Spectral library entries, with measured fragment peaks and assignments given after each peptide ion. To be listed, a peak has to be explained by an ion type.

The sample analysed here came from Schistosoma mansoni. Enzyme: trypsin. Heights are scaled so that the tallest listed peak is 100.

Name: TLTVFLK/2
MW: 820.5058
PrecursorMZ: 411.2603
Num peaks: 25
72.081 2 imm(V)
74.061 18 a1
84.081 9 imm(K-NH3)
86.097 34 imm(L/I)
120.081 7 imm(F)
129.102 12 y1-H2O
130.086 6 y1-NH3
147.113 13 y1
173.129 5 int TV-CO
187.144 100 a2
201.123 14 int TV
215.139 11 b2
233.165 5 int FL-CO
242.186 2 y2-H2O
247.144 2 int VF
260.197 15 y2
261.160 2 int FL
298.176 1 b3-H2O
348.191 22 int TVF
407.265 25 y3
461.276 1 int LTVF
506.334 7 y4
607.382 35 y5
702.455 2 y6-H2O
720.464 2 y6
Assignment confidence: 0.99

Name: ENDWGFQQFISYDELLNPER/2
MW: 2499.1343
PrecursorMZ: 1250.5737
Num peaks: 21
175.119 13 y1
226.082 6 b2-H2O
244.108 2 int WG
341.109 8 b3-H2O
359.120 6 b3
384.187 4 y3-NH3
401.214 44 y3
498.230 3 y4-NH3
515.258 26 y4
584.212 14 b5-H2O
602.222 5 b5
628.341 6 y5
731.284 6 b6-H2O
741.424 8 y6
870.468 32 y7
985.501 10 y8
1148.560 19 y9
1235.587 100 y10
1348.673 45 y11
1495.746 37 y12
1623.792 22 y13
Assignment confidence: 0.99

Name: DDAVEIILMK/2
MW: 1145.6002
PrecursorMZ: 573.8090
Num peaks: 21
84.045 7 imm(E-H2O)
84.081 25 imm(K-NH3)
86.097 100 imm(L/I)
102.056 6 imm(E)
104.053 2 imm(M)
129.102 28 y1-H2O
147.113 5 y1
203.067 9 a2
231.061 26 b2
274.103 2 a3
278.153 9 y2
300.156 2 int AVE
302.098 21 b3
342.206 2 int VEI
356.219 8 int EII
391.238 12 y3
455.286 3 int VEII
469.301 4 int EIIL
504.324 3 y4
617.409 4 y5
746.451 24 y6
Assignment confidence: 0.99

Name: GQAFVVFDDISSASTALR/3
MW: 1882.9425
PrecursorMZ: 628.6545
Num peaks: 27
157.133 3 int AL-CO
158.092 4 a2
169.060 14 b2-NH3
175.119 18 y1
185.129 6 int AL
186.088 29 b2
191.118 11 int AF-CO
199.143 3 int VV
201.124 6 int IS
219.113 11 int AF
219.149 11 int FV-CO
229.118 4 int DI
240.097 3 b3-NH3
247.144 11 int FV
257.124 20 b3
263.103 3 int FD
318.182 11 int AFV
359.241 8 y3
378.129 12 int FDD
460.288 8 y4
477.198 5 int VFDD
503.264 4 b5
547.320 41 y5
618.359 21 y6
705.389 32 y7
792.421 100 y8
1135.549 8 y11
Assignment confidence: 0.99